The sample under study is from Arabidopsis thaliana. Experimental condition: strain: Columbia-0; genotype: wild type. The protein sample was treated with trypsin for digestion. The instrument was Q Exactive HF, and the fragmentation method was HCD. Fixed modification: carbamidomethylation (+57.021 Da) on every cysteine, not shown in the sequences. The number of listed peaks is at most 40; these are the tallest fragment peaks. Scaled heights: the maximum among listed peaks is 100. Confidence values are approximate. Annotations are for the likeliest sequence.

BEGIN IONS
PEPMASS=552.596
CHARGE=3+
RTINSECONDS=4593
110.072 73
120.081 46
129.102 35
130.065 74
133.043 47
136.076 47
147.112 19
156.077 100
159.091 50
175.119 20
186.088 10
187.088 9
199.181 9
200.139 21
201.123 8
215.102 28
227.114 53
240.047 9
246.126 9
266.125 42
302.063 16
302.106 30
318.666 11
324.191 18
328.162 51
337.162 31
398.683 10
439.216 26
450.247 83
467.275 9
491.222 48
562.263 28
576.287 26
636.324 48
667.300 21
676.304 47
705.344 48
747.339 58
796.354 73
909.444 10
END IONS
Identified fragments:
156.077,y1+ +H
227.114,y2+ +A
328.162,y3+ +T
491.222,y4+ +Y
562.263,y5+ +A
676.304,y6+ +N
747.339,y7+ +A
266.125,b2+ +HQ
337.162,b3+ +A
450.247,b4+ +L
636.324,b5+ +W
318.666,b5++
796.354,b6+ +C
398.683,b6++
909.444,b7+ +I
186.088,int(AN)
110.072,imm. H
133.043,imm. C(cam)
136.076,imm. Y
159.091,imm. W
Rank 1: HQALWCIANAYTAH (99%)
Mods: only the fixed ones
Formula: C74H106N22O20S
Theoretical neutral mass: 1654.7674 Da
Share of listed intensity explained: 66%
Cleavages seen: 12 of 13
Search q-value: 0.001
Observed mass: 1654.766 Da
Residues the ladder does not order: H1-Q2